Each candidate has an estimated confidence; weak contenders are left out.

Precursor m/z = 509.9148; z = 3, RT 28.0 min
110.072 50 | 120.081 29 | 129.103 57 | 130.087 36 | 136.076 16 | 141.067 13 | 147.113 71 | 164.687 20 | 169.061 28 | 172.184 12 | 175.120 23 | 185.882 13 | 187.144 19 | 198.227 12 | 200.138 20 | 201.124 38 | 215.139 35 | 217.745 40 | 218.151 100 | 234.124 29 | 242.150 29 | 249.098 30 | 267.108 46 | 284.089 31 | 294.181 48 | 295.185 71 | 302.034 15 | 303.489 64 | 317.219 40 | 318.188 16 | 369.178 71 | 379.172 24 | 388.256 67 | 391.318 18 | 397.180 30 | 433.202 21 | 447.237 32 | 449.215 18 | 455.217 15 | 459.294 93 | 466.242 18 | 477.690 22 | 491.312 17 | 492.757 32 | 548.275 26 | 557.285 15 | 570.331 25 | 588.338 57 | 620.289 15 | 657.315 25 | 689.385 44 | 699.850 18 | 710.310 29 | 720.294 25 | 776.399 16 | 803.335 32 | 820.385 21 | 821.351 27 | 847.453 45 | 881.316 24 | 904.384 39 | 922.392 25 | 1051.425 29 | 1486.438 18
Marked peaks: 110.072 = imm H; 129.103 = y1-H2O; 130.087 = y1-NH3; 147.113 = y1; 169.061 = b2-H2O; 200.138 = y2-H2O; 201.124 = y2-NH3; 218.151 = y2; 242.150 = AAV internal; 249.098 = EH-H2O internal; 267.108 = EH internal; 284.089 = b3-H2O; 317.219 = y3; 388.256 = y4; 459.294 = y5; 492.757 = y10++; 548.275 = y11-H2O++; 557.285 = y11++; 570.331 = y6-H2O; 588.338 = y6; 689.385 = y7; 699.850 = y14++; 720.294 = b7-H2O; 821.351 = b8-H2O; 847.453 = y9; 922.392 = b9-H2O
Candidate peptides:
* EGDIEHGTTEAAVAK (99%)
Molecular formula: C63H102N18O26
Calculated mass: 1526.7213 Da
Precursor error: +0.9 ppm
Matched intensity: 52%
Bond coverage: 11 of 14
Measured neutral mass: 1526.723 Da

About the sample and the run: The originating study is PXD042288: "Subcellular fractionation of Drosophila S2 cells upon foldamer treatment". This one is from Drosophila melanogaster. Conditions of this sample: material: cultured cells; medium: Schneider's Drosophila medium; time: 48 h. Proteins were subjected to digestion with trypsin. Mass spectrometer Q Exactive HF, fragmentation HCD.